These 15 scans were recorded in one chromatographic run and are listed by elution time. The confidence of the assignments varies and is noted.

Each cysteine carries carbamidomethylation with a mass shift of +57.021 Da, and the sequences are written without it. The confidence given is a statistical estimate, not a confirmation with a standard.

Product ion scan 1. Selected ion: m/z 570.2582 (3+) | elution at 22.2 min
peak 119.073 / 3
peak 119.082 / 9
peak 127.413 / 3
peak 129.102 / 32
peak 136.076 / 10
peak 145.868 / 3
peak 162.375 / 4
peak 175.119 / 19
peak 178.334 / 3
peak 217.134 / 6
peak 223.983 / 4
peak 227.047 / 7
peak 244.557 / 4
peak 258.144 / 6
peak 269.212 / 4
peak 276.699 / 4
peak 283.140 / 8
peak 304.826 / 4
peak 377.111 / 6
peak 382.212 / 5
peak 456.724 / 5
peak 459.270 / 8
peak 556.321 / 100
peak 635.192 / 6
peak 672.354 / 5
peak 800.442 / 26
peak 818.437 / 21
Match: TCDCEKNPFPNAVR at M+1
Certainty: very likely, 90%
Elemental formula: C70H110N22O24S2
Species: Salmo salar
Residues the ladder does not order: T1-D3, C4-N7, P8-F9, N11-V13
Matched peaks:
m/z 556.321: y(5)
m/z 800.442: y(7)
m/z 175.119: y(1)
m/z 283.140: internal-PNA
m/z 459.270: y(4)
m/z 377.111: b(3)
m/z 258.144: internal-EK
m/z 382.212: internal-PNAV

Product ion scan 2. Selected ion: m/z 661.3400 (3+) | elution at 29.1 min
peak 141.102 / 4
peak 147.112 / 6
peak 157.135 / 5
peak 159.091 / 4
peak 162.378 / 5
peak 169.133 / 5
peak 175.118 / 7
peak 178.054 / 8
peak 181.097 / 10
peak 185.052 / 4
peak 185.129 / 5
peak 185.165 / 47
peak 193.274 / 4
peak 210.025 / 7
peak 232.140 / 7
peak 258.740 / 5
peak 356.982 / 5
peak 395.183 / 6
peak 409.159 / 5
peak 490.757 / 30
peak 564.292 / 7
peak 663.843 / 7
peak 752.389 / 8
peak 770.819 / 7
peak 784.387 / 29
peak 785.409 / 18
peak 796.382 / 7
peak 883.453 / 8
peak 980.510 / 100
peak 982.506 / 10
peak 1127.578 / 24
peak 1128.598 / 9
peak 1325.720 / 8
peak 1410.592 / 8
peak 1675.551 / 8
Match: VIQSNNPTFPVGCHVVGR at M+1
Certainty: very likely, 85%
Close rivals: anything else, long shot, 15%
Elemental formula: C86H137N27O25S
Species: Salmo salar
Residues the ladder does not order: V1-T8, G12-V16
Matched peaks:
m/z 980.510: y(9)
m/z 185.165: a(2)
m/z 490.757: y(9)^2+
m/z 784.387: y(7)
m/z 1127.578: y(10)
m/z 883.453: y(8)
m/z 232.140: y(2)
m/z 564.292: y(10)^2+
m/z 175.118: y(1)

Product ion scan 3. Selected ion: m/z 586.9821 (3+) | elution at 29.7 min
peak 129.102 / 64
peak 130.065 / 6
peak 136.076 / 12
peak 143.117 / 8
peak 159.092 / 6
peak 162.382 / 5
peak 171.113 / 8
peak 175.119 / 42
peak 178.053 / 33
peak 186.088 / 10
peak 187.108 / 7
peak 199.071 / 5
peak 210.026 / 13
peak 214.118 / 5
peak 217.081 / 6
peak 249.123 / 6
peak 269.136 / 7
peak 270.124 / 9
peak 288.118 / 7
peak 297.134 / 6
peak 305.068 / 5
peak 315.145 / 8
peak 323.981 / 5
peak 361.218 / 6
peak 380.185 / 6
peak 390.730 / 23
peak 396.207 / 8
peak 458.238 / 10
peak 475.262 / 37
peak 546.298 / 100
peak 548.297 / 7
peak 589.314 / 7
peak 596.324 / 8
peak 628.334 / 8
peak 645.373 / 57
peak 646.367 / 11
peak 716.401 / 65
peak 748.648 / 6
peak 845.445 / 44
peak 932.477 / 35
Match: QWVKANVSEAVANSVR at M+1
Certainty: near certain, 99%
Elemental formula: C76H124N24O24
Residues the ladder does not order: Q1-W2, V3-V7, S14-V15
Matched peaks:
m/z 546.298: y(5)
m/z 716.401: y(7)
m/z 645.373: y(6)
m/z 845.445: y(8)
m/z 175.119: y(1)
m/z 475.262: y(4)
m/z 932.477: y(9)
m/z 186.088: internal-AN
m/z 458.238: y(4)-NH3
m/z 628.334: y(6)-NH3
m/z 171.113: internal-AV
m/z 596.324: b(5)-NH3
m/z 315.145: b(2)
m/z 396.207: b(3)-H2O
m/z 143.117: internal-AV-CO
m/z 187.108: internal-VS
m/z 288.118: internal-SEA
m/z 361.218: y(3)
m/z 297.134: b(2)-H2O
m/z 217.081: internal-SE
m/z 159.092: imm W
m/z 214.118: internal-NV
m/z 199.071: internal-SE-H2O

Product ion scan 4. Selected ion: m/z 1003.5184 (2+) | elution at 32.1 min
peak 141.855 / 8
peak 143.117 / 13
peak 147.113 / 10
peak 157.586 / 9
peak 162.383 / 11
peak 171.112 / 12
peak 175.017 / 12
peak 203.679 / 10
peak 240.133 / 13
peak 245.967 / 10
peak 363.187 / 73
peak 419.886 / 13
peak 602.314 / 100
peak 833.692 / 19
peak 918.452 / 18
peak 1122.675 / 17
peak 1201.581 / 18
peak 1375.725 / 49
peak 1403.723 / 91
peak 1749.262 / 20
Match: AVAEELATERGYLPAASEK at M+1
Certainty: toss-up, 60%
Close rivals: anything else, toss-up, 40%
Matched peaks:
m/z 602.314: y(6)
m/z 1403.723: b(13)
m/z 363.187: y(3)
m/z 1375.725: a(13)
m/z 918.452: y(9)-NH3
m/z 143.117: a(2)
m/z 240.133: internal-PAA
m/z 171.112: b(2)
m/z 147.113: y(1)

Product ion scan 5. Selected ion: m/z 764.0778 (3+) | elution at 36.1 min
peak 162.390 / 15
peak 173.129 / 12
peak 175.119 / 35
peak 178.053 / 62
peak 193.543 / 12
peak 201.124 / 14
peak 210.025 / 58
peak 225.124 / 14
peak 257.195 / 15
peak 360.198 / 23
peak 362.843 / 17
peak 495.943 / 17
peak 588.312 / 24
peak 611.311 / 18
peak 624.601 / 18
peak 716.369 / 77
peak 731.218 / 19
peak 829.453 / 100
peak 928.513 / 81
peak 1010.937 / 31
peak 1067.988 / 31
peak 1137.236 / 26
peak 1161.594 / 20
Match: KKVFDATADNASLVLQIDNAR at M+1
Certainty: very likely, 90%
Elemental formula: C99H165N29O33
Species: Salmo salar
Residues the ladder does not order: V3-A11, S12-L13, I17-D18, N19-A20
Matched peaks:
m/z 829.453: y(7)
m/z 928.513: y(8)
m/z 716.369: y(6)
m/z 175.119: y(1)
m/z 588.312: y(5)
m/z 360.198: y(3)
m/z 1161.594: b(11)
m/z 257.195: b(2)
m/z 201.124: internal-SL
m/z 173.129: internal-SL-CO

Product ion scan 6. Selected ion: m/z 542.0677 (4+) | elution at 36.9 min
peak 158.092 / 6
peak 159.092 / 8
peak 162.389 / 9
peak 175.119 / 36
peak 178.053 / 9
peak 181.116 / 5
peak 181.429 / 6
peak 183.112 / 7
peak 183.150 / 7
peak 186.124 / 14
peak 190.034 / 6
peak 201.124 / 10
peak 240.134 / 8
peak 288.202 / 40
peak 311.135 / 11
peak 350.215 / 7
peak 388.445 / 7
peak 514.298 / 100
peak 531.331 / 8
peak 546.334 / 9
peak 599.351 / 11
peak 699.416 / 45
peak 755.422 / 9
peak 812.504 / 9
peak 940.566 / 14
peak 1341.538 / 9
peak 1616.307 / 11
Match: QKLDKVLEQAAGALGKPELR at M+1
Certainty: very likely, 90%
Elemental formula: C95H166N28O29
Species: Salmo salar
Residues the ladder does not order: Q1-A11, G12-A13, G15-K16, P17-E18
Matched peaks:
m/z 514.298: y(4)
m/z 699.416: y(6)
m/z 288.202: y(2)
m/z 175.119: y(1)
m/z 186.124: internal-GK
m/z 940.566: y(9)
m/z 812.504: y(7)
m/z 240.134: b(2)-NH3
m/z 350.215: y(6)^2+
m/z 158.092: y(1)-NH3

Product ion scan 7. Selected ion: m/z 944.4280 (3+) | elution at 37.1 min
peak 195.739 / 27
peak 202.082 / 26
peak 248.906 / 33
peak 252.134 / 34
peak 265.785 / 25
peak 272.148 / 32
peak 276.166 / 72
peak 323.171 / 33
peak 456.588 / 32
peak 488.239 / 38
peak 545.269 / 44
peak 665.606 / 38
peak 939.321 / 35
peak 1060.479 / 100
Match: AGPPPPGPPPPPMDFSGSSGGSGEQGPDTR at M+1
Certainty: toss-up, 60%
Close rivals: anything else, toss-up, 40%
Matched peaks:
m/z 1060.479: y(11)
m/z 276.166: y(2)
m/z 545.269: y(5)
m/z 488.239: y(4)
m/z 252.134: internal-GPP
m/z 323.171: b(4)
m/z 202.082: internal-SGG

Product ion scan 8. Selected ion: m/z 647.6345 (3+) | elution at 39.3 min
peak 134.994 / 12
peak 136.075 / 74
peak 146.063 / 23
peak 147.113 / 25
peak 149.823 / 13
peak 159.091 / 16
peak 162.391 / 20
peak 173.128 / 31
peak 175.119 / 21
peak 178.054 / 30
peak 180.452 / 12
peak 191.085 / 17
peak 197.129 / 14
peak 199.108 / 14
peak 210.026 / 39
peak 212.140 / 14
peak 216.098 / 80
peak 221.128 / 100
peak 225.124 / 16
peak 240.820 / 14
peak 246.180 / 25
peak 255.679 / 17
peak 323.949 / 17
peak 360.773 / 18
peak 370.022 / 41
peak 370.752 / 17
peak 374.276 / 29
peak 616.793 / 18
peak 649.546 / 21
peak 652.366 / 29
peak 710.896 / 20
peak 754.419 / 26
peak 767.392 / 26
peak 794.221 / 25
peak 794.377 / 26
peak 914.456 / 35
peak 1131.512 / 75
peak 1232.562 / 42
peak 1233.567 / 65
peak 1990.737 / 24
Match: MSQLTFTGCFDYDKVK at M+1
Certainty: near certain, 98%
Elemental formula: C86H130N20O27S2
Residues the ladder does not order: M1-F6, G8-C9, Y12-D13
Matched peaks:
m/z 1131.512: y(9)
m/z 136.075: imm Y
m/z 1233.567: y(10) isotope
m/z 1232.562: y(10)
m/z 914.456: y(7)
m/z 374.276: y(3)
m/z 652.366: y(5)
m/z 767.392: y(6)
m/z 246.180: y(2)
m/z 147.113: y(1)
m/z 191.085: a(2)

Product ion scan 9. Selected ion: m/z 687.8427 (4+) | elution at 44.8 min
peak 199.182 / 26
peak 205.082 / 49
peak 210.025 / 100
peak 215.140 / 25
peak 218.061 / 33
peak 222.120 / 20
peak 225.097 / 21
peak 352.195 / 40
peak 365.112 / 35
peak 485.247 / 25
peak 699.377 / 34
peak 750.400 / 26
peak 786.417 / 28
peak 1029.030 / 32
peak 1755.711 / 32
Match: TLHSFIHGDSSGDYRKILLELCGE at M+1
Certainty: toss-up, 60%
Close rivals: anything else, toss-up, 40%
Matched peaks:
m/z 205.082: y(2)
m/z 352.195: b(3)
m/z 365.112: y(3)
m/z 699.377: b(6)
m/z 485.247: internal-LHSF
m/z 215.140: b(2)

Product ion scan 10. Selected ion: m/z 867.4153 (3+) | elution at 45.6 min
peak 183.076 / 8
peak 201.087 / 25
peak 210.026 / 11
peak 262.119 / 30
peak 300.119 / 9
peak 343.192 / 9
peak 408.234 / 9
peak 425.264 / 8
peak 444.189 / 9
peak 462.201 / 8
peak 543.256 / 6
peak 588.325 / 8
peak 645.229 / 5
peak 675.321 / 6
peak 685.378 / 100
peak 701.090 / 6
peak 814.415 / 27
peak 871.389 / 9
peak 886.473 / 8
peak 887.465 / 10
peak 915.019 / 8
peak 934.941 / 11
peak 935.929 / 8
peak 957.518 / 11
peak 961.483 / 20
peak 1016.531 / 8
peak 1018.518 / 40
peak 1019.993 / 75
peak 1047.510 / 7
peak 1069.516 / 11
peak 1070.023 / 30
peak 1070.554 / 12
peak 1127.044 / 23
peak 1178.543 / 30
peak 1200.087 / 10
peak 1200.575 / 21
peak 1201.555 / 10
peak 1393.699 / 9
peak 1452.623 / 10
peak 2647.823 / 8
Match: EAFNVGIRFIGGCCGFEPYHIR at M+1
Certainty: near certain, 99%
Elemental formula: C117H171N33O31S2
Species: Salmo salar
Residues the ladder does not order: E1-A2, F3-N4, G6-I7, F9-I10, G11-C13, H20-R22
Matched peaks:
m/z 685.378: y(5)
m/z 1019.993: y(17)^2+
m/z 1018.518: y(8)
m/z 1178.543: y(9)
m/z 262.119: internal-FN
m/z 1070.023: y(18)^2+ isotope
m/z 814.415: y(6)
m/z 201.087: b(2)
m/z 961.483: y(7)
m/z 934.941: y(15)^2+
m/z 1069.516: y(18)^2+
m/z 887.465: b(8)
m/z 1452.623: y(12)
m/z 1200.087: y(20)^2+
m/z 444.189: b(4)-H2O
m/z 343.192: y(5)^2+
m/z 408.234: y(3)-NH3
m/z 425.264: y(3)
m/z 1016.531: b(9)-H2O
m/z 183.076: b(2)-H2O
m/z 462.201: b(4)
m/z 588.325: y(4)
m/z 543.256: b(5)-H2O

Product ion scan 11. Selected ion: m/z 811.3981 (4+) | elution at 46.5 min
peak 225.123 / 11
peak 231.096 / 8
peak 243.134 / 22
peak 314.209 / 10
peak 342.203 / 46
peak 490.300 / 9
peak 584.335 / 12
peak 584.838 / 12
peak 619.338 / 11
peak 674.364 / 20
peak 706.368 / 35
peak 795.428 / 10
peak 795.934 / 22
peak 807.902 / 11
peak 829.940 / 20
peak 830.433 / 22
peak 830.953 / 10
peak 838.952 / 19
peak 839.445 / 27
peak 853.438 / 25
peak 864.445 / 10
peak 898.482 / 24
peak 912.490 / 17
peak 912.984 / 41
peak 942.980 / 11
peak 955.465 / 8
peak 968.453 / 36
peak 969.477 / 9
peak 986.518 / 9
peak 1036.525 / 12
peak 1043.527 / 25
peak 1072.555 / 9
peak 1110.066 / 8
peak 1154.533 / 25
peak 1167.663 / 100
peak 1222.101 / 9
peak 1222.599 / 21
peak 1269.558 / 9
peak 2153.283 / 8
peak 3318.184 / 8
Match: RGLSAQHQARIEIESFFDGEDFSETLTR at M+3
Certainty: very likely, 90%
Elemental formula: C140H215N41O48
Residues the ladder does not order: R1-E12, I13-E14, G19-E20, T25-R28
Matched peaks:
m/z 912.984: b(16)^2+ isotope
m/z 968.453: y(8)
m/z 706.368: y(6)
m/z 1043.527: b(18)^2+
m/z 853.438: y(7)
m/z 1154.533: y(10)
m/z 830.433: b(15)-NH3^2+
m/z 795.934: b(14)^2+ isotope
m/z 829.940: b(15)-H2O^2+
m/z 674.364: b(12)^2+
m/z 838.952: b(15)^2+
m/z 912.490: b(16)^2+
m/z 619.338: y(5)
m/z 795.428: b(14)^2+
m/z 1269.558: y(11)
m/z 490.300: y(4)

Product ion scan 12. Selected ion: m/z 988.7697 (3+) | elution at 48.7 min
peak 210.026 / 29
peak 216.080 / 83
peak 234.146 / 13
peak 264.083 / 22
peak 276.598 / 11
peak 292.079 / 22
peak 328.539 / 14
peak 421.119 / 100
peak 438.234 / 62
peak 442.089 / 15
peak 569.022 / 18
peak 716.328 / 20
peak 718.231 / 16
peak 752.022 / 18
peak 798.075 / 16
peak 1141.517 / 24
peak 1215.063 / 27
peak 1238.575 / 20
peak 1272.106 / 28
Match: CMELFGELAEDRENYNKFYDGFSK at M+2
Certainty: likely, 80%
Close rivals: anything else, long shot, 20%
Matched peaks:
m/z 421.119: b(3)
m/z 438.234: y(4)
m/z 1215.063: y(20)^2+
m/z 1141.517: y(19)^2+
m/z 292.079: b(2)
m/z 264.083: a(2)
m/z 716.328: y(6)
m/z 234.146: y(2)

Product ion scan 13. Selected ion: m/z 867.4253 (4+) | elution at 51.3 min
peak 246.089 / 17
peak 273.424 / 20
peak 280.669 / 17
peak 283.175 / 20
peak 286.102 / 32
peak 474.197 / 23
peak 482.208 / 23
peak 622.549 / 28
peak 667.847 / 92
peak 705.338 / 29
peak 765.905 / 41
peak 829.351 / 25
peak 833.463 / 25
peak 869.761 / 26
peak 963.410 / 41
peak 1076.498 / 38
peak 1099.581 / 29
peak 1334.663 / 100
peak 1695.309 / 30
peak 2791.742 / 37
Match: SSEMNVLVPGKDGDYTEIPVPEQFKTVWDGK at M+1
Certainty: toss-up, 40%
Close rivals: SSEMN[Deamidated]VLVPGKDGDYTEIPVPEQFKTVWDGK, long shot, 20%; anything else, toss-up, 40%
Matched peaks for the first candidate:
m/z 1334.663: y(11)
m/z 667.847: y(11)^2+
m/z 765.905: y(13)^2+
m/z 286.102: b(3)-H2O
m/z 833.463: y(7)
m/z 283.175: internal-PGK
m/z 246.089: internal-MN

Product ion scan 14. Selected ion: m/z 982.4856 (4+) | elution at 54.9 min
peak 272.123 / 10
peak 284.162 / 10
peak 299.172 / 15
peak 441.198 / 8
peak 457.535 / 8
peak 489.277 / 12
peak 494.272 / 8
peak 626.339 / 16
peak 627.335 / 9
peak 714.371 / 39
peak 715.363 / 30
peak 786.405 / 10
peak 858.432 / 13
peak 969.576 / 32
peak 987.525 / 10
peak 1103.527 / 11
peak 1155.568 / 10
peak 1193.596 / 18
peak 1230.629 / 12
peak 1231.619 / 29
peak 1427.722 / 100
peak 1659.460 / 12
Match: SLTCPSTGLTEEELTHIGQVASSVPVEDFTIHGGLSR at M+2
Certainty: toss-up, 50%
Close rivals: SLTCPSTGLTEEELTHIGQ[Deamidated]VASSVPVEDFTIHGGLSR at M+1, long shot, 10%; anything else, toss-up, 40%
Matched peaks for the first candidate:
m/z 1427.722: y(13)
m/z 714.371: y(13)^2+
m/z 1231.619: y(11)
m/z 626.339: y(6)
m/z 299.172: internal-IGQ
m/z 489.277: y(5)
m/z 987.525: y(9)
m/z 284.162: b(3)-H2O
m/z 441.198: internal-PVED
m/z 494.272: y(9)^2+

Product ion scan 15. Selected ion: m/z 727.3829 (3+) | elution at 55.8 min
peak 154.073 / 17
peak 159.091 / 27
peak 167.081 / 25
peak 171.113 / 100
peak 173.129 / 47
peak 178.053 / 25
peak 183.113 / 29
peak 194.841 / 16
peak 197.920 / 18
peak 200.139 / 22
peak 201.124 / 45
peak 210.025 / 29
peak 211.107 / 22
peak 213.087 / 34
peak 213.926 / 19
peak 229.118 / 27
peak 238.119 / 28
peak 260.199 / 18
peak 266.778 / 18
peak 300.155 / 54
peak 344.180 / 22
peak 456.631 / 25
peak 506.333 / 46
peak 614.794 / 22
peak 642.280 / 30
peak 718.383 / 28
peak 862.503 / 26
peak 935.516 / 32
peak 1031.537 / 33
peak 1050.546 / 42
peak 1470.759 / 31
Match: AVEVEPSASFLNTNDVFVLK at M+1
Certainty: toss-up, 55%
Close rivals: AVEVEPSASFLN[Deamidated]TNDVFVLK, long shot, 30%
Species: Salmo salar
Matched peaks for the first candidate:
m/z 171.113: b(2)
m/z 300.155: b(3)
m/z 506.333: y(4)
m/z 935.516: y(8)
m/z 260.199: y(2)

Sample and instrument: Taxon: Salmo salar. Skin mucus soluble protein (20 µg in PBS, pH 8 with ammonium bicarbonate) digested with trypsin overnight; nanoLC (Ultimate 3000) coupled to Q Exactive LC-MS/MS; MaxQuant label-free (MaxLFQ) quantification against salmon proteome. Digestion enzyme: trypsin. Tandem mass spectra were obtained on Q Exactive by means of HCD fragmentation.